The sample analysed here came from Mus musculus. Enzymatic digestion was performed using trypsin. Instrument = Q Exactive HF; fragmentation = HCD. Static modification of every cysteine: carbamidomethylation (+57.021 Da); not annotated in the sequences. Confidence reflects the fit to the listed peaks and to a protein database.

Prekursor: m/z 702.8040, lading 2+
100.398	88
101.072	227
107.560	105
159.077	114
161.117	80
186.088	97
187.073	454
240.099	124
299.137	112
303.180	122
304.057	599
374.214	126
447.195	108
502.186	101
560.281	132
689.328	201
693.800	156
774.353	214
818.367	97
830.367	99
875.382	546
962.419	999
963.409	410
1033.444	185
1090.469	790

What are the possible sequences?
GEQGASGEEGEAGAR
Est. probability: 99%

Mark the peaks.
| m/z | ion |
|---|---|
| 101.072 | imm Q |
| 159.077 | a2 |
| 186.088 | int(QG) |
| 187.073 | b2 |
| 303.180 | y3 |
| 374.214 | y4 |
| 560.281 | y6 |
| 689.328 | y7 |
| 693.800 | prec-H2O 2+ |
| 818.367 | y8 |
| 875.382 | y9 |
| 962.419 | y10 |
| 1033.444 | y11 |
| 1090.469 | y12 |

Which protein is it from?
Collagen alpha-1(IX) chain (Col9a1, Q05722), residues 676 to 690.